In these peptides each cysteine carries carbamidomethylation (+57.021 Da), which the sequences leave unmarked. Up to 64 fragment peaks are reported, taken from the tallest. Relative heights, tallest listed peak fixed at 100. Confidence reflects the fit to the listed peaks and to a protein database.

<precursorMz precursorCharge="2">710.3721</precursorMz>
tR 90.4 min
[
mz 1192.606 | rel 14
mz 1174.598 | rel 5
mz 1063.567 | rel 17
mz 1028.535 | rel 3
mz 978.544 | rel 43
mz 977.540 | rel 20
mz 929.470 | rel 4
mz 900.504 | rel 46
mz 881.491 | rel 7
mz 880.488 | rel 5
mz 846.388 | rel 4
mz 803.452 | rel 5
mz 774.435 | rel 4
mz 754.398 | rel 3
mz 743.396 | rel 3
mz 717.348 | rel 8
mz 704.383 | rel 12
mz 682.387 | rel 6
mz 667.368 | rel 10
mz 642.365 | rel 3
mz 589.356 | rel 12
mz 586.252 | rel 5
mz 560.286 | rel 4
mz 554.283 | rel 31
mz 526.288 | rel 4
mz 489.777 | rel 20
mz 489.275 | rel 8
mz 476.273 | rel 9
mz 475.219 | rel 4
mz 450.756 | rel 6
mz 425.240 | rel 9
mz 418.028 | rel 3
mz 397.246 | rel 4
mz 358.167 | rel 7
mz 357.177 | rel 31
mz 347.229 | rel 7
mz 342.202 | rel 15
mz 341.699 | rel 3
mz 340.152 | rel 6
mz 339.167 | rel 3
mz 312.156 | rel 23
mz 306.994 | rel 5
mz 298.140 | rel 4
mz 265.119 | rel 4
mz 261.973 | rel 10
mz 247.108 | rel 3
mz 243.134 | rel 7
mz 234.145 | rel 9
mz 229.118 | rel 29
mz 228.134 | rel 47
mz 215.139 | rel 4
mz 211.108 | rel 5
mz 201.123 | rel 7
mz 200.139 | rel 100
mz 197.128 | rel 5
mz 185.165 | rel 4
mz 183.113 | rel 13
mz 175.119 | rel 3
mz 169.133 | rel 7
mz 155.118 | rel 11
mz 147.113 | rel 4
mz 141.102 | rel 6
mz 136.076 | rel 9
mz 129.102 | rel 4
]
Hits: {"NIEYPVDLEISK": 0.99}
PTMs: none; Chemical formula: C64H102N14O22; Monoisotopic mass: 1418.7293 Da; Bond coverage: 10 of 11; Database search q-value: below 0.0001; Source protein: Ubiquitin carboxyl-terminal hydrolase 10 (USP10, Q14694); Observed mass: 1418.730 Da; Residues the ladder does not order: N1-I2
Ions assigned: 129.102 = y1-H2O | 136.076 = imm(Y) | 147.113 = y1 | 169.133 = int PV-CO | 183.113 = int IS-H2O | 197.128 = int PV | 200.139 = a2 | 201.123 = int IS | 211.108 = b2-NH3 | 215.139 = int IE-CO | 228.134 = b2 | 229.118 = int DL | 234.145 = y2 | 243.134 = int IE | 312.156 = int PVD | 339.167 = b3-H2O | 340.152 = b3-NH3 | 347.229 = y3 | 357.177 = b3 | 425.240 = int PVDL | 450.756 = y8²⁺ | 475.219 = int YPVD | 476.273 = y4 | 554.283 = int PVDLE | 589.356 = y5 | 667.368 = int PVDLEI | 704.383 = y6 | 803.452 = y7 | 900.504 = y8 | 1063.567 = y9 | 1174.598 = y10-H2O | 1192.606 = y10

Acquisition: The sample derives from Homo sapiens. Experimental condition: strain: OSU-CLL; material: cells; treatment: alkyne-tagged analog 19; time: 2 h; extract: click-chemistry biotin azide streptavidin pull-down, tryptic digest. Proteolysis: trypsin. Tandem mass spectra were obtained on Orbitrap Fusion Lumos by means of HCD fragmentation.